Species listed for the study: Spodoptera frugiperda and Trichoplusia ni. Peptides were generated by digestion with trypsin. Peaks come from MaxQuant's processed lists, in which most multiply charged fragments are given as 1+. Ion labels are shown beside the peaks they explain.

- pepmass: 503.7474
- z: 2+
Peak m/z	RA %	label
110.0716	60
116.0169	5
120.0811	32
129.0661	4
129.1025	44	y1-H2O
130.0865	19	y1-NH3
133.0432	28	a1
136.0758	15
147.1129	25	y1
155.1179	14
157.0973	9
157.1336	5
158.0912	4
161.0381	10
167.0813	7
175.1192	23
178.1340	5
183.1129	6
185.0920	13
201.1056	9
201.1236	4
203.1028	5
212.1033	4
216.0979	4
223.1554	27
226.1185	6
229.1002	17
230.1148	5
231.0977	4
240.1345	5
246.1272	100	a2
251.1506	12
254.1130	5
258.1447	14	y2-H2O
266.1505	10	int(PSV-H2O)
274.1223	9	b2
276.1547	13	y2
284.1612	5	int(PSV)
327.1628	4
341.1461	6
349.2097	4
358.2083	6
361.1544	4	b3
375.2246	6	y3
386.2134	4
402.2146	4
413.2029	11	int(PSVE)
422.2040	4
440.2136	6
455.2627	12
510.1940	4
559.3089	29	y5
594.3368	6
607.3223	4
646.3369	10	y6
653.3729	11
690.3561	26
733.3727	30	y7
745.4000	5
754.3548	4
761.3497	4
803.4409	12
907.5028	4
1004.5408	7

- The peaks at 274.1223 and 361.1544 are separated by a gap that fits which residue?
  Gap: 87.0321 | Match: serine (S) | Residue mass: 87.0320

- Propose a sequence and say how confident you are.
  C[+57.0215]LSSPSVEK
Certainty: very strong
Not ruled out: n/a

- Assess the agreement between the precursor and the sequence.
  Since the calculated m/z is 503.7473, the error works out to +0.1 ppm.

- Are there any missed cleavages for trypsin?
  The peptide contains none.